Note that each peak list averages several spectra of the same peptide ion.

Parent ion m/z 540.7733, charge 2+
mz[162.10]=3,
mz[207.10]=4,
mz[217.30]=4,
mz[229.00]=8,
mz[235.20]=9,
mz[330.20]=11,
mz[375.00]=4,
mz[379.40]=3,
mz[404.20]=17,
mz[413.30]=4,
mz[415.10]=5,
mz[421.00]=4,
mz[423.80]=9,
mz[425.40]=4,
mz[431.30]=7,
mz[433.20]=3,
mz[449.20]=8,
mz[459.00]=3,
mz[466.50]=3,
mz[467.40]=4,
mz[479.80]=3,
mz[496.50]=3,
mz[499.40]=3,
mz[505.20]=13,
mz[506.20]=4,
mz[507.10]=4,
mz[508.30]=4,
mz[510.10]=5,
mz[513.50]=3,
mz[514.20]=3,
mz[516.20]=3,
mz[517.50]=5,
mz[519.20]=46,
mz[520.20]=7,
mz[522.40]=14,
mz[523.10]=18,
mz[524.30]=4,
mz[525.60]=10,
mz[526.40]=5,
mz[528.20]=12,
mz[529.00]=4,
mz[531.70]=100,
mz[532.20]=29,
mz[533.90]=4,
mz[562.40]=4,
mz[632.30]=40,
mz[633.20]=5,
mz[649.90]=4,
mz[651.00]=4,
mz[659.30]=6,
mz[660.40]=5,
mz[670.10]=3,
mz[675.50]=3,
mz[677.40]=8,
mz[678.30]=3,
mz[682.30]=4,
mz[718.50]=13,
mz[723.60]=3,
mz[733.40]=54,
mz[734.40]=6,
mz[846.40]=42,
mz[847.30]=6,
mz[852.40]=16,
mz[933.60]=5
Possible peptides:
1) FSLTLDC[+57.0215]PK [firm]
PTMs: carbamidomethylation on C7 | Monoisotopic mass: 1079.5321 Da | Bond coverage: 5 of 8 | Organism: Schizosaccharomyces pombe | Order not shown by the fragments: F1-S2, C7-K9
Labelled peaks: y3 = 404.20, y4 = 519.20, y5 = 632.30, y6 = 733.40, y7 = 846.40, y7 2+ = 423.80, b2 = 235.20, b4 = 449.20, b5 = 562.40, b6 = 677.40, b3-H2O = 330.20, b4-H2O = 431.30, b6-H2O = 659.30, a2 = 207.10, precursor-H2O 2+ = 531.70, y4 iso1 = 520.20, y5 iso1 = 633.20, b6 iso1 = 678.30, y6 iso1 = 734.40, y7 iso1 = 847.30

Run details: The sample was sourced from Schizosaccharomyces pombe. Fragmentation was carried out by CID. Fragment m/z values are accurate only to about 0.5.